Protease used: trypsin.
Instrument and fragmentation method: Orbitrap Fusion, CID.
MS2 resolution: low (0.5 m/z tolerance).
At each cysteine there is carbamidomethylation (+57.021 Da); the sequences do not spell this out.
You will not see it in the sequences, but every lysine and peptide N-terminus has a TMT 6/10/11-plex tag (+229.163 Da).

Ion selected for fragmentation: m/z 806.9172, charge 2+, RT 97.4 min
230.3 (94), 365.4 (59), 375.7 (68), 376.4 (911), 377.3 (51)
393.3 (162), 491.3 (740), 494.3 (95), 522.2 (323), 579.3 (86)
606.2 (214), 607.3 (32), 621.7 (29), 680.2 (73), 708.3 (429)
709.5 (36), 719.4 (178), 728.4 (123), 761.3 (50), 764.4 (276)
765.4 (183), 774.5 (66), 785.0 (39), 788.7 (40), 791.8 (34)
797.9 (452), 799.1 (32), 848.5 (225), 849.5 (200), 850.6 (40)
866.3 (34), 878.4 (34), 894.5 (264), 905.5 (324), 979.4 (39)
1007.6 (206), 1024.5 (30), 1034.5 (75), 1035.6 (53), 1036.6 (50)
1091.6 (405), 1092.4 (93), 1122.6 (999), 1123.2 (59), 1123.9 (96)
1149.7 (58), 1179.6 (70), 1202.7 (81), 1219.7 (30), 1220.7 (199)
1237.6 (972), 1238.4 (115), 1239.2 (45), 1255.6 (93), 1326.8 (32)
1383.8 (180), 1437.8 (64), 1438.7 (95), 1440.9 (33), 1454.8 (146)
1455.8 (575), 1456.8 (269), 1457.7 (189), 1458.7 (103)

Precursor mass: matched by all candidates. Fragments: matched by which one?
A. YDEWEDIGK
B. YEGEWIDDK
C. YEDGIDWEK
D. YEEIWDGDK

Candidate B, YEGEWIDDK. Matched b and y ions: 4 for A, 16 for B, 6 for C and 10 for D.

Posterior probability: 99%
Matched peaks:
| m/z | ion |
|---|---|
| 365.4 | a1 |
| 376.4 | y1 |
| 377.3 | y1+i |
| 393.3 | b1 |
| 491.3 | y2 |
| 494.3 | a2 |
| 522.2 | b2 |
| 579.3 | b3 |
| 606.2 | y3 |
| 607.3 | y3+i |
| 708.3 | b4 |
| 709.5 | b4+i |
| 719.4 | y4 |
| 797.9 | parent-H2O(2+) |
| 894.5 | b5 |
| 905.5 | y5 |
| 979.4 | a6 |
| 1007.6 | b6 |
| 1034.5 | y6 |
| 1035.6 | y6+i |
| 1091.6 | y7 |
| 1092.4 | y7+i |
| 1122.6 | b7 |
| 1202.7 | y8-H2O |
| 1219.7 | b8-H2O |
| 1220.7 | y8 |
| 1237.6 | b8 |